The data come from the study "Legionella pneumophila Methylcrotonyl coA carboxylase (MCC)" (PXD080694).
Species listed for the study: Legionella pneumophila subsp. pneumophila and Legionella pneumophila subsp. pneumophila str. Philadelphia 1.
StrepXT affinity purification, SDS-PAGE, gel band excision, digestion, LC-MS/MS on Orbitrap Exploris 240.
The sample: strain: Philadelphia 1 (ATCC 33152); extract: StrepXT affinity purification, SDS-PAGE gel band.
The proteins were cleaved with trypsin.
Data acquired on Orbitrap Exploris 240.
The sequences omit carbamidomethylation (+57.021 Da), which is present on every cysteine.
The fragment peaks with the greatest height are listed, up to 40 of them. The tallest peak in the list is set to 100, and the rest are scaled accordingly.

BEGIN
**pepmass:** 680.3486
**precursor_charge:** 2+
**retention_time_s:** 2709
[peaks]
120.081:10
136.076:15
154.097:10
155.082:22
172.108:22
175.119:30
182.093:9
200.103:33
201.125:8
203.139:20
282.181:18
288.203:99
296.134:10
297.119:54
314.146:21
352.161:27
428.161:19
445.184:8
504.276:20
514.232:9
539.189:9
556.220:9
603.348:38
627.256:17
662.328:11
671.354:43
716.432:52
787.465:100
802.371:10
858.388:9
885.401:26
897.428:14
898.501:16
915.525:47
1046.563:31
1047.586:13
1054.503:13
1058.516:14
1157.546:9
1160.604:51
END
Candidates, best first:
#1 QANMQALVTDLR	good, 90%
Formula: C56H98N18O19S | Error: -11.0 ppm | Taxon: Legionella pneumophila | Specificity: one end was not made by the enzyme | Order not shown by the fragments: Q1-A2, T9-D10
Interpreted peaks: 172.11 (a2) | 175.12 (y1) | 182.09 (b2-H2O) | 200.10 (b2) | 201.13 (int VT) | 288.20 (y2) | 296.13 (b3-H2O) | 297.12 (b3-NH3) | 314.15 (b3) | 428.16 (b4-NH3) | 445.18 (b4) | 504.28 (y4) | 556.22 (b5-NH3) | 603.35 (y5) | 627.26 (b6-NH3) | 671.35 (p-H2O++) | 716.43 (y6) | 787.47 (y7) | 898.50 (y8-NH3) | 915.53 (y8) | 1046.56 (y9) | 1054.50 (b10-H2O) | 1160.60 (y10)